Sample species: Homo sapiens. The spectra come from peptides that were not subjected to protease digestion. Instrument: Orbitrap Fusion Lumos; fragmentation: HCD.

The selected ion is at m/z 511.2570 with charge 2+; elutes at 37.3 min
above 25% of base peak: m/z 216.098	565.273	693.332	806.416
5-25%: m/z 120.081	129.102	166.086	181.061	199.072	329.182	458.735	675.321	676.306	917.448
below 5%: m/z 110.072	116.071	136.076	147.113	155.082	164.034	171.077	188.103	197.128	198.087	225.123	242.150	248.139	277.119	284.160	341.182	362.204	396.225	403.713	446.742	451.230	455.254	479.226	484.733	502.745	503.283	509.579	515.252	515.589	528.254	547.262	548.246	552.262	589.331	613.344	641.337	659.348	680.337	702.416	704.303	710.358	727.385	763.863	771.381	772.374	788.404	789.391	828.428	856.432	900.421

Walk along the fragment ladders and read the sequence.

The 2+ precursor at m/z 511.2570 corresponds to a neutral mass of 1020.499 Da.

In the y series, reading runs from the C-terminus and begins at water plus a proton (19.018):
y1 166.086: +147.068 = F
y3 451.230: +285.144 = tentatively E + R, or V + W, order unknown
y4 565.273: +114.043 = N
y5 693.332: +128.059 = Q
y6 806.416: +113.084 = L/I
Taking the last y ion from MH+ leaves 215.09 = tentatively N + T, or Q + S, order unknown

b ladder as read from the N-terminus, with a proton (1.007) as the base:
b2 216.098: +215.091 = tentatively N + T, or Q + S, order unknown
b3 329.182: +113.084 = L/I
b? 727.385: +398.203 = an open gap
b? 856.432: +129.047 = E
Spacing between the final b ion and MH+ minus water: 147.06 = F

Across the two ladders, b 727.385 to the complement of y 451.230: 156.10 = R

These steps get as far as <gap 215.091>LQNREF, leaving the gaps open. Any L could be I.

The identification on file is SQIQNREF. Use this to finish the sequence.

215.091 = SQ (calculated 215.091)
Calculated mass 1020.499 Da; observed 1020.499 Da.

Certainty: high
Annotated peaks:
120.081 → immonium F
166.086 → y1
188.103 → a2
198.087 → b2-H2O
199.072 → b2-NH3
216.098 → b2
242.150 → internal-QI
277.119 → y2-H2O
329.182 → b3
403.713 → y6(2+)
451.230 → y3
458.735 → y7-H2O(2+)
502.745 → p-NH3(2+)
528.254 → internal-QNRE
547.262 → y4-H2O
548.246 → y4-NH3
565.273 → y4
675.321 → y5-H2O
676.306 → y5-NH3
693.332 → y5
710.358 → b6-NH3
727.385 → b6
788.404 → y6-H2O
789.391 → y6-NH3
806.416 → y6
828.428 → a7
856.432 → b7
917.448 → y7-NH3